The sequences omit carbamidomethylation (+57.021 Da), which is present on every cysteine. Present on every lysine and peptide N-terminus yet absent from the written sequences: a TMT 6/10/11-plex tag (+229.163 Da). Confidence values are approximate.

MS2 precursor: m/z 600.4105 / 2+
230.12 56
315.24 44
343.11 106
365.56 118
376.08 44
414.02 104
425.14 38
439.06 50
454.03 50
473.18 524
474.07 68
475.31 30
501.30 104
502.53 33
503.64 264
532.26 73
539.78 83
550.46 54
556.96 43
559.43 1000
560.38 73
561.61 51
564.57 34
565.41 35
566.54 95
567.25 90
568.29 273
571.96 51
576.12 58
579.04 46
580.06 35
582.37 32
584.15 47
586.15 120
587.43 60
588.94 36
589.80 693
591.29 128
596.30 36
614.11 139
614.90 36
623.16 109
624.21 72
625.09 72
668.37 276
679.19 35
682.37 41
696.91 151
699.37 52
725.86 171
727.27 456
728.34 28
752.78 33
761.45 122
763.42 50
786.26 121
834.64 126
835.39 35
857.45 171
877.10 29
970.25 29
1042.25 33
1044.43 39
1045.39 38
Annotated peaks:
b_1	343.11
y_1	376.08
b_2	414.02
y_2 or a_3	473.18
b_3	501.30
y_3-H2O	568.29
y_3	586.15
precursor-H2O 2+	591.29
b_4-H2O	596.30
b_4	614.11
y_4-NH3	682.37
b_5	727.27
b_5 iso1	728.34
y_5	786.26
y_6	857.45
Possible identities:
1) IASLIPK	0.99
Theoretical neutral mass: 1198.8055 Da
Mass error: +0.8 ppm
Intensity explained: 33%
Bonds covered: 6 of 6
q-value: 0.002
Organism: Mus musculus
Stretches of unproven order: none

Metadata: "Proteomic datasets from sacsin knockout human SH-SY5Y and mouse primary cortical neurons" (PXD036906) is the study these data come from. The origin of the sample is Mus musculus. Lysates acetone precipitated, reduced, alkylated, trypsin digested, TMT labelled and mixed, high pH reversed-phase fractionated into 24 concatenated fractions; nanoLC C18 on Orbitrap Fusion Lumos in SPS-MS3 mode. The digestion used trypsin. MS2 fragmentation method: CID. Fragment masses are of low resolution, good to about 0.5 m/z.